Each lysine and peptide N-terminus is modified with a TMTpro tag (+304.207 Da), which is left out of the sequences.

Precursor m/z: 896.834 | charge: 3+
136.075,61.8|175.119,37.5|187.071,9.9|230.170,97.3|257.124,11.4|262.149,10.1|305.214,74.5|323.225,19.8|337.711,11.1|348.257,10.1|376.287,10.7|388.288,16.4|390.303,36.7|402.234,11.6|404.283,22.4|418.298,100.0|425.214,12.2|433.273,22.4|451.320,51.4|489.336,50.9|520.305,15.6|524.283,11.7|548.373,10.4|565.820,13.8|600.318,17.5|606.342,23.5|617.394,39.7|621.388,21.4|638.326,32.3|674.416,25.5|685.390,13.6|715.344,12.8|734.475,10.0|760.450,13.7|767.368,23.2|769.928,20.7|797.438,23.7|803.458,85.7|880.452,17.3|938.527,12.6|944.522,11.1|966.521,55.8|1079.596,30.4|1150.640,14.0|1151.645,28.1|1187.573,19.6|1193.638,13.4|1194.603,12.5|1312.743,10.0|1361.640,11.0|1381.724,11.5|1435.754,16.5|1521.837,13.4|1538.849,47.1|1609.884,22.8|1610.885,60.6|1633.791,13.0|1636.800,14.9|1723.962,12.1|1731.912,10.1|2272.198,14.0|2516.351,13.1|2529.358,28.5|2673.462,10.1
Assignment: LAQGEYIAPEKIENVYSR
Reliability: 99%
PTMs: only the fixed ones | Matched intensity: 53% | Cleavages seen: 16 of 17 | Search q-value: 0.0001 | Protein: Long-chain-fatty-acid--CoA ligase 5 (Acsl5, Q8JZR0) | Residues: 547-564 | Neutral mass: 2687.480 Da | Order not shown by the fragments: P9-E10
Peak assignments: imm(Y) = 136.075, y1 = 175.119, internal GE = 187.071, internal AQG = 257.124, y2 = 262.149, intact tag = 305.214, a1 = 390.303, b1 = 418.298, y3 = 425.214, b2 = 489.336, y4 = 524.283, b3 = 617.394, y5 = 638.326, b4 = 674.416, y6 = 767.368, y10^2 = 769.928, b5 = 803.458, y7 = 880.452, a6 = 938.527, b6 = 966.521, b7 = 1079.596, b8 = 1150.640, y8 = 1312.743, y10 = 1538.849, y11 = 1609.884

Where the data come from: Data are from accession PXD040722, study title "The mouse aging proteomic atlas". The sample was taken from Mus musculus. The sample: strain: C57BL/6J; genotype: wild type; mixed in run: ages 6, 15, 24 and 30 months. Proteins were subjected to digestion with trypsin. For these measurements the instrument was Orbitrap Fusion Lumos.